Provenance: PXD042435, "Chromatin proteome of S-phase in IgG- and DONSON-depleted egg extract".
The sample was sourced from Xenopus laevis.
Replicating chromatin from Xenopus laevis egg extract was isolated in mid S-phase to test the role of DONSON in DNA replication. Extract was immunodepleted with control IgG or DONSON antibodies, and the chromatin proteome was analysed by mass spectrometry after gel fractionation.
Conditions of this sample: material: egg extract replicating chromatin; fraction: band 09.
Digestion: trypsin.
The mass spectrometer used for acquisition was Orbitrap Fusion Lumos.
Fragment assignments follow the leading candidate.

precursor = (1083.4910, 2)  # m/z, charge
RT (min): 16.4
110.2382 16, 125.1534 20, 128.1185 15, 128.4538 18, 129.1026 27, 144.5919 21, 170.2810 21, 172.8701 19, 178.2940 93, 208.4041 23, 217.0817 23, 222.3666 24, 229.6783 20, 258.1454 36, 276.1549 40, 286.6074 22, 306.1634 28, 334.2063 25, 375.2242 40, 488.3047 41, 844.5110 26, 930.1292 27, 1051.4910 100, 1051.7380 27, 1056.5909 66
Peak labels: y1-18 129.1026, b2 217.0817, y2-18 258.1454, y2 276.1549, y3 375.2242, y4 488.3047, y7 844.5110, precursor-64^2 1051.4910, y9 1056.5909
Likeliest peptide: DTSEEGSEM[Oxidation]QPDKVELVEK, probability 0.90
Mods: oxidation on M9; Monoisotopic mass: 2164.9682 Da; Error: -0.3 ppm; Matched intensity: 49%; Cleavages seen: 6 of 18; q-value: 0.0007; Observed mass: 2164.967 Da